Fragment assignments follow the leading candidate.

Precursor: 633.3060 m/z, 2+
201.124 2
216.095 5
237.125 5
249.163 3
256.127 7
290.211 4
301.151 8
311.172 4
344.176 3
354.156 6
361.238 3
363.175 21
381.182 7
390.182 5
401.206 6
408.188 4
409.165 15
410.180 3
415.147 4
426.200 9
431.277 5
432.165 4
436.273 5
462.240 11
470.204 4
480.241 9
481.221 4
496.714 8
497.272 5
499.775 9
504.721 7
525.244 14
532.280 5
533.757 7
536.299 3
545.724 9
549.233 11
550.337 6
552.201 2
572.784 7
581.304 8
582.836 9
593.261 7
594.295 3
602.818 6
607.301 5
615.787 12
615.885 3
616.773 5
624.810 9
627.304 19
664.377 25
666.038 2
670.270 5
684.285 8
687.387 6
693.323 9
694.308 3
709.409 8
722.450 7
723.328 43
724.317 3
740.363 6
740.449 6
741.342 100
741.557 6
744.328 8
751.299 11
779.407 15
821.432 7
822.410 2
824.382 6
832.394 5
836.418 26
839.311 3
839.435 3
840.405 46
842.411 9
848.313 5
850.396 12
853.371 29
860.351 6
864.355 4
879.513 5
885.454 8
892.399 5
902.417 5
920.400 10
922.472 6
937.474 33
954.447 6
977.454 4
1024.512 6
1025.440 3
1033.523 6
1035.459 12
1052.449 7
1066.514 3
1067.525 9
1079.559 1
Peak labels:
- y5+, 627.304
- y6+ +N, 741.342
- y7+ +V, 840.405
- y8+ +N, 954.447
- b4+, 426.200
- b7+ +VNT, 740.363
- y6-NH3+, 724.317
- y7-H2O+, 822.410
- b4-H2O+, 408.188
- b4-NH3+, 409.165
- b7-NH3+, 723.328
- int SNV, 301.151
Top candidate: [Gln->pyro-Glu]-QLSNVNTDTYK
How sure: firm
Explained intensity: 29%
Cleavages seen: 5 of 10
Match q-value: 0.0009
Observed mass: 1264.597 Da

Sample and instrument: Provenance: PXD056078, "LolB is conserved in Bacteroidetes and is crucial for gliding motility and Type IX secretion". Source organism: Flavobacterium johnsoniae. The protease used was trypsin. Measurements were performed with timsTOF Pro as the instrument.